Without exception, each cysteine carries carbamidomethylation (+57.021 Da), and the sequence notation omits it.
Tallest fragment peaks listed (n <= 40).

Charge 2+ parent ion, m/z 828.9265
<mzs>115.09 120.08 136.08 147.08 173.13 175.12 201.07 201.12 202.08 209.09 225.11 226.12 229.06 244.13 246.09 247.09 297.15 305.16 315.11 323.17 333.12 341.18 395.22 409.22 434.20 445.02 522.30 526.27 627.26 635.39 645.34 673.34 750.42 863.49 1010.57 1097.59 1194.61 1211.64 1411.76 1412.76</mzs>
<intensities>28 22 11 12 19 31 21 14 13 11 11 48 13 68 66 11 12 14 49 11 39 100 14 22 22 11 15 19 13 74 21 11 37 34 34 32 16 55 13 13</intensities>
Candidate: MNSLNSFIDILSFR (99%)
Formula: C74H117N19O22S
Calculated monoisotopic mass: 1655.8341 Da
Intensity explained: 58%
Bond coverage: 11 of 13
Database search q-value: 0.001
Protein: Fumarate hydratase (PF3D7_0927300, Q8I2N6)
Residues: 39-52
Order not shown by the fragments: M1-N2, S12-F13
Annotation: 635.39 = y_5; 246.09 = b_2; 1211.64 = y_10; 315.11 = b_3-H2O; 333.12 = b_3; 750.42 = y_6; 1010.57 = y_8; 863.49 = y_7; 1097.59 = y_9; 175.12 = y_1; 409.22 = y_3; 120.08 = immonium F; 173.13 = internal SL-CO; 1194.61 = y_10-NH3; 522.30 = y_4; 305.16 = y_2-NH3; 201.12 = internal SL; 1412.76 = y_12 M+1; 1411.76 = y_12; 202.08 = internal NS; 229.06 = b_2-NH3

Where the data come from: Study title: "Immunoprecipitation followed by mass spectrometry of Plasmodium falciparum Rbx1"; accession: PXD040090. The origin of the sample is Plasmodium falciparum 3D7. Sample conditions: genotype: episomal PfRbx1-myc expression; treatment: Myc-Trap immunoprecipitation; extract: anti-Myc immunoprecipitate eluate. The peptides come from proteins digested with trypsin. Spectra from Q Exactive HF, fragmentation method HCD.